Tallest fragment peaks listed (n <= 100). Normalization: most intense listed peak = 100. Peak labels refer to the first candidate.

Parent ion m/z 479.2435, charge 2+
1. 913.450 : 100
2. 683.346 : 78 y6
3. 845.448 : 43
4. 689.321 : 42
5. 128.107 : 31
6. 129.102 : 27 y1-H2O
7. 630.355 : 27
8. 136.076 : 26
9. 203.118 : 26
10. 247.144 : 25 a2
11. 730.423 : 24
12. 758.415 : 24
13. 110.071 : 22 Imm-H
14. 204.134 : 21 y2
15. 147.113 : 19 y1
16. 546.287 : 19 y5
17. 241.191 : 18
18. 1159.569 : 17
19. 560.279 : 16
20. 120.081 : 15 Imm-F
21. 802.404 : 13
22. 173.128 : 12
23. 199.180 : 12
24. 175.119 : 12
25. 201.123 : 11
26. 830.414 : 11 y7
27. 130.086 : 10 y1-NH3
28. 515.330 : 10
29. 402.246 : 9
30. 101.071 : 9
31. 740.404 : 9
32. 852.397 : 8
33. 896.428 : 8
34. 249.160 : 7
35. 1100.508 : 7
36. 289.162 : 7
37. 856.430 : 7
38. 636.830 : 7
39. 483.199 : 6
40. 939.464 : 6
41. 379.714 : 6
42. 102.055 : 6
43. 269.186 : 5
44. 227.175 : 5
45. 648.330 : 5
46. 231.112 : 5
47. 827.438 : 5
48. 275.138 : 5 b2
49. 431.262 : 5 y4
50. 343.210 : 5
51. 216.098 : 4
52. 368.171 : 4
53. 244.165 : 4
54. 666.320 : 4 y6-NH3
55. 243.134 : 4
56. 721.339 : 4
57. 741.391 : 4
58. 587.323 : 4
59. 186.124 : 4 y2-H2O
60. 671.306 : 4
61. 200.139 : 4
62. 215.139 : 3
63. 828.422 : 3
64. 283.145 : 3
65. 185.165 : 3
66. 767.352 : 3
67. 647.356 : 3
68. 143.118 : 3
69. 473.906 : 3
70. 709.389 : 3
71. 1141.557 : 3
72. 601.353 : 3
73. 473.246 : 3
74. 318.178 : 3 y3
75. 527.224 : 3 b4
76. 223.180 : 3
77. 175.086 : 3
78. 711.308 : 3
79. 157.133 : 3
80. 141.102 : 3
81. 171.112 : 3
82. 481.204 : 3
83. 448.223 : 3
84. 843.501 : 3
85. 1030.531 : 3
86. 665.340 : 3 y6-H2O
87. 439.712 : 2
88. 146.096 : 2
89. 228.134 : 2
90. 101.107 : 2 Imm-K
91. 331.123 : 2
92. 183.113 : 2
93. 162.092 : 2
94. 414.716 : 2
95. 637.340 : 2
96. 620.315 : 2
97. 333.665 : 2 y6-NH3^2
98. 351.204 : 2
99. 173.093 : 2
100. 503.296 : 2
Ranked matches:
1) [Delta:H(2)C(2)]-TFHDLNGK | 0.70

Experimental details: Sampled organism(s): Nicotiana benthamiana. Enzyme: trypsin. Multiply charged fragments may be listed at their singly charged m/z, since the data were charge-deconvoluted.